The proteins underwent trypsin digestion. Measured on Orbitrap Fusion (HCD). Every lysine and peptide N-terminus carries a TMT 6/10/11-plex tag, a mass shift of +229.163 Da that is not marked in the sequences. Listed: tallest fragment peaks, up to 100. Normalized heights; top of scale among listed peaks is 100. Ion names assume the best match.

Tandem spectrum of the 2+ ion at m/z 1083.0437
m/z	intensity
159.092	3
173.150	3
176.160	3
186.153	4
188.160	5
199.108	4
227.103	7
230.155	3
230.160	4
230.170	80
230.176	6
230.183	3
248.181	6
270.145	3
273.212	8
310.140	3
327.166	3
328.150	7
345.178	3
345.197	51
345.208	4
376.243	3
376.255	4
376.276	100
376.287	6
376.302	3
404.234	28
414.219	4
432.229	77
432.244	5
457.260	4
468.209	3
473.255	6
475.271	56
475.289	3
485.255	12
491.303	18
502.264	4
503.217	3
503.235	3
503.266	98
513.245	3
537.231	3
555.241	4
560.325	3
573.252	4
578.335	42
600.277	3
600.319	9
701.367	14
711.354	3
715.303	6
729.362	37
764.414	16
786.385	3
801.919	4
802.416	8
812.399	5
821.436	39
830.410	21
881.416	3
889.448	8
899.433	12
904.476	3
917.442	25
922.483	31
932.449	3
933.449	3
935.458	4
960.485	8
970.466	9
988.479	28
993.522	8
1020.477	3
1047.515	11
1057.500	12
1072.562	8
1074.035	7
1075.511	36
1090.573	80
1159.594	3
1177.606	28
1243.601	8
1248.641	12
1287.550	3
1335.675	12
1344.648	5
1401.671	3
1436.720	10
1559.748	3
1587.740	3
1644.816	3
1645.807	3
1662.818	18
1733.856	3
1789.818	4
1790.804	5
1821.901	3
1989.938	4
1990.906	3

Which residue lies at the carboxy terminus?
Lysine (K)

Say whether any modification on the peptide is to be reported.
No.

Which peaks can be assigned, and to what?
y1 +K 376.276
y2 +D 491.303
y3 +S 578.335
y4 +W 764.414
y5 +G 821.436
y6 +T 922.483
y7 +A 993.522
y8 +P 1090.573
y9 +S 1177.606
y10 +A 1248.641
y11 +S 1335.675
y12 +T 1436.720
y14 +PE 1662.818
y15 +A 1733.856
b1 +D 345.197
b2 +S 432.229
b3 +A 503.266
b4 +P 600.319
b5 +E 729.362
b6 +T 830.410
b7 +S 917.442
b8 +A 988.479
b9 +S 1075.511
b11 +PA 1243.601
b12 +T 1344.648
b13 +G 1401.671
b14 +W 1587.740
b16 +SD 1789.818
y3-H2O 560.325
y6-H2O 904.476
y8-H2O 1072.562
y9-H2O 1159.594
y14-H2O 1644.816
b2-H2O 414.219
b3-H2O 485.255
b5-H2O 711.354
b6-H2O 812.399
b7-H2O 899.433
b8-H2O 970.466
b9-H2O 1057.500
a2 404.234
a3 475.271
a5 701.367
a6 802.416
a7 889.448
a8 960.485
a9 1047.515
a14 1559.748
precursor-H2O²⁺ 1074.035
PE-CO internal 199.108
PE internal 227.103
PAT internal 270.145
PET-H2O internal 310.140
ASPA internal 327.166
PET internal 328.150
PATGW internal 513.245
PETSAS internal 573.252
PATGWS internal 600.277
imm W 159.092
cleaved tag 230.170
y14-H2O+i 1645.807

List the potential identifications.
DSAPETSASPATGWSDK
Estimated confidence: confident
Also possible: nothing close

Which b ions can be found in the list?
b1, b2, b3, b4, b5, b6, b7, b8, b9, b11, b12, b13, b14 and b16.

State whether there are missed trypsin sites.
No missed cleavages.

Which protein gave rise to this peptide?
RH61816p (Dmel\CG3091, Q9W503), residues 9 to 25.